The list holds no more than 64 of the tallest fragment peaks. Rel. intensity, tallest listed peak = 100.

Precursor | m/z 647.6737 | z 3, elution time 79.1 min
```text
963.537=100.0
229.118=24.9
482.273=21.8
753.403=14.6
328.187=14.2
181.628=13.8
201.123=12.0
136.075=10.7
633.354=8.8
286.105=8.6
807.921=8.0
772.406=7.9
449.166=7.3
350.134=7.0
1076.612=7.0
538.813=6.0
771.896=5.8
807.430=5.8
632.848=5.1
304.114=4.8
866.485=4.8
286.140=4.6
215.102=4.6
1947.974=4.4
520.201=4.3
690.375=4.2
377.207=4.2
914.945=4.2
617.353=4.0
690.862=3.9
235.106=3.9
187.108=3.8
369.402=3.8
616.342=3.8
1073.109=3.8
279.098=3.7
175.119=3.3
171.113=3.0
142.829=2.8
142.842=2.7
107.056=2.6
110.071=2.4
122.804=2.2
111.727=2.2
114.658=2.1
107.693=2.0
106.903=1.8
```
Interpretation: IDVAYDSTIPLHQEALR (high)
PTMs: none; Elemental formula: C86H137N23O28; Calculated mass: 1940.0003 Da; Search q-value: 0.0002; Residues the ladder does not order: I1-D2, S7-T8, Q13-L16
Labelled peaks: 110.07 imm H, 136.08 imm Y, 171.11 internal VA, 175.12 y(1), 187.11 internal DV-CO, 201.12 a(2), 215.10 internal DV, 229.12 b(2), 235.11 internal AY, 279.10 internal YD, 286.11 internal DST-H2O, 286.14 internal DVA, 304.11 internal DST, 328.19 b(3), 350.13 internal AYD, 377.21 y(6)^2, 482.27 y(8)^2, 538.81 y(9)^2, 616.34 y(5), 632.85 y(11)^2, 690.38 y(12)^2, 753.40 y(6), 771.90 y(13)^2, 807.43 y(14)^2, 866.49 y(7), 963.54 y(8), 1076.61 y(9)

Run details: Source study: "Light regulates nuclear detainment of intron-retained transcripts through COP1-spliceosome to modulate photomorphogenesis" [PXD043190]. Species: Arabidopsis thaliana. Sample details: genotype: DCS3 overexpression (HA tag); treatment: immunoprecipitation bait DCS3 (HA tag). The peptides result from digestion with trypsin. MS2 spectra: HCD, acquired on Orbitrap Fusion.